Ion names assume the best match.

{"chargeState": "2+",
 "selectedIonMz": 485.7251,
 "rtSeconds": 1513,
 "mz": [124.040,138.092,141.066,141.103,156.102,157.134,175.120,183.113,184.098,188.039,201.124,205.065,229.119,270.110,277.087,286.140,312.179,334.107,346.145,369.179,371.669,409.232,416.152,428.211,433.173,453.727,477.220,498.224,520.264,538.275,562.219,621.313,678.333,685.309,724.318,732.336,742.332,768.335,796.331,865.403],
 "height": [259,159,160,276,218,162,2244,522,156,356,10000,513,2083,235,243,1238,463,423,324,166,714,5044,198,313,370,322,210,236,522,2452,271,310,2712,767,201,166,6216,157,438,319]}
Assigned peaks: y1 = 175.12; a2 = 201.12; int. GM[Oxidation] = 205.07; b2 = 229.12; int. M[Oxidation]E = 277.09; b3 = 286.14; y2 = 312.18; int. GM[Oxidation]E = 334.11; b4-CH4SO = 369.18; y6 2+ = 371.67; y3 = 409.23; y7 2+ = 428.21; b4 = 433.17; p-CH4SO 2+ = 453.73; b5-CH4SO = 498.22; y4-H2O = 520.26; y4 = 538.28; b5 = 562.22; y5-CH4SO = 621.31; y6-CH4SO = 678.33; y5 = 685.31; y6-H2O = 724.32; b7-CH4SO = 732.34; y6 = 742.33; a7 = 768.34; b7 = 796.33
Peptide call: DLGM[Oxidation]EPHR
Reliability: 99%
Molecular formula: C39H63N13O14S
Mass error: +1.9 ppm
Backbone bonds with an ion: 7 of 7
Organism: Homo sapiens
Stretches of unproven order: none

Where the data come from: The sample comes from Homo sapiens. Digestion was done with trypsin. Peptides were fragmented with HCD.